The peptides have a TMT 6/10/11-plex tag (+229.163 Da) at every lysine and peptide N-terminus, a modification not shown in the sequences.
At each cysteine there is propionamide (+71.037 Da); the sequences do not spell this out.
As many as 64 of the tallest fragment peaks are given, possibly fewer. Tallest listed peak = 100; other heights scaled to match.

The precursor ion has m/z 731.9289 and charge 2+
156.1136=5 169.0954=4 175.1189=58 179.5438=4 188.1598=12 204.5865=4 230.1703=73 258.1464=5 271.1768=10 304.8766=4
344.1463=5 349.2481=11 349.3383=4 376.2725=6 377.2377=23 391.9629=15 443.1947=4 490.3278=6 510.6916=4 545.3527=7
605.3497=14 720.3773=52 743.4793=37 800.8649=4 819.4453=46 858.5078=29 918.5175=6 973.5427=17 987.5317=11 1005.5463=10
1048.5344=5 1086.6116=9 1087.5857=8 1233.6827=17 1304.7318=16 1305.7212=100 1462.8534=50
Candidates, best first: {"FIDDVVSAVLR": 0.99}
Formula: C64[13C]4H112N15[15N]O19; Calculated mass: 1461.8394 Da; Backbone bonds with an ion: 8 of 10; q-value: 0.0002; Protein match: Prenylcysteine oxidase 1-like (Pcyox1l, Q8C7K6); Protein's organism: Mus musculus; Precursor neutral mass: 1461.843 Da; Residues the ladder does not order: A8-L10
Labelled peaks:
| m/z | ion |
|---|---|
| 230.1703 | tag ion |
| 175.1189 | y(1) |
| 720.3773 | b(4) |
| 1462.8534 | p |
| 819.4453 | b(5) |
| 743.4793 | y(7) |
| 858.5078 | y(8) |
| 377.2377 | b(1) |
| 973.5427 | y(9) |
| 605.3497 | b(3) |
| 987.5317 | b(7)-H2O |
| 349.2481 | a(1) |
| 271.1768 | y(2)-NH3 |
| 1005.5463 | b(7) |
| 1086.6116 | y(10) |
| 918.5175 | b(6) |
| 490.3278 | b(2) |
| 258.1464 | internal VSA |
| 344.1463 | internal IDD |

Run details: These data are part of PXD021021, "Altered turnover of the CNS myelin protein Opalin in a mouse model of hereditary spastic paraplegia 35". The material is from Mus musculus. Myelin purified from brain by sucrose gradient; acetone precipitation, DTT reduction, acrylamide alkylation, trypsin digestion, TMTsixplex labelling, OFFGEL fractionation (12 fractions), StageTip desalting; Easy-nLC C18 60 min gradient, Orbitrap Velos HCD top10. Conditions of this sample: material: brain myelin; mixed conditions: wild type and FA2H knockout at 6, 13 and 17 months. The digestion used trypsin. Source instrument: LTQ Orbitrap Velos. Multiply charged fragments may be listed at their singly charged m/z, since the data were charge-deconvoluted.